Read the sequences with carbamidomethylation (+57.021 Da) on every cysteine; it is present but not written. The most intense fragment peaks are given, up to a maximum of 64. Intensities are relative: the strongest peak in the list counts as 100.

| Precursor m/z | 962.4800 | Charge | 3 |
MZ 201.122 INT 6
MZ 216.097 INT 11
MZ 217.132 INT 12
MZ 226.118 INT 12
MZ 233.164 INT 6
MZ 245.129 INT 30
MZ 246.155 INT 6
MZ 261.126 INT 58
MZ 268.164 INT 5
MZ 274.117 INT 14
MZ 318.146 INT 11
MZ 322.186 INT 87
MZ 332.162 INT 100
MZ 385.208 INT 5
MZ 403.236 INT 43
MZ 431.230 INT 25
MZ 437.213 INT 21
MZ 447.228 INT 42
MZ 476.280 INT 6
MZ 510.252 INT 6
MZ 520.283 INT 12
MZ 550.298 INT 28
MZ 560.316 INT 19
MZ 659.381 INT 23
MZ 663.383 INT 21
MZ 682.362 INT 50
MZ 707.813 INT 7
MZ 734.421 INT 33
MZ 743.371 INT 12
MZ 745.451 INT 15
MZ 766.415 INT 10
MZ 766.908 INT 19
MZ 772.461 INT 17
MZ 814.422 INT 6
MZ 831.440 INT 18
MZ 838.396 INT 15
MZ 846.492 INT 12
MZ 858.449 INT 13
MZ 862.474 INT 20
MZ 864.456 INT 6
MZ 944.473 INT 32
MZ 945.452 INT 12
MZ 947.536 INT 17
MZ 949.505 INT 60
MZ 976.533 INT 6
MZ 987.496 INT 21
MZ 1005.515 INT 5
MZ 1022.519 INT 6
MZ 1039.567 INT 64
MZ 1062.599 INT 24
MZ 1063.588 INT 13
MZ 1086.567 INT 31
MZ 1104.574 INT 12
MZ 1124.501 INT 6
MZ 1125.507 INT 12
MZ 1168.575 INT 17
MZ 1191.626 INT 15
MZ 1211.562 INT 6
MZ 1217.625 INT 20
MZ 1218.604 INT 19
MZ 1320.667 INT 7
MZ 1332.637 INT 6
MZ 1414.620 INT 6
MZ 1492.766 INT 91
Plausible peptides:
* EPVIQHGPFVMNTNEEISQAILDFR isolated at M+1 | 90%
Chemical formula: C128H198N34O40S; Monoisotopic mass: 2883.4225 Da; Bond coverage: 13 of 24; Organism: Homo sapiens; Measured neutral mass: 2884.418 Da (M+1 peak); Stretches of unproven order: E1-P8, M11-N14, F24-R25
Peak assignments: 322.186 (y2); 437.213 (y3); 550.298 (y4); 663.383 (y5); 734.421 (y6); 743.371 (b7-H2O); 838.396 (b15-H2O++); 858.449 (b8); 862.474 (y7); 949.505 (y8); 987.496 (b9-H2O); 1005.515 (b9); 1062.599 (y9); 1086.567 (b10-H2O); 1104.574 (b10); 1191.626 (y10); 1217.625 (b11-H2O); 1218.604 (b11-NH3); 1320.667 (y11); 1332.637 (b12-NH3)

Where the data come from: The sample was prepared from Homo sapiens. Experimental condition: material: glioblastoma cell line cells. The method of fragmentation was HCD.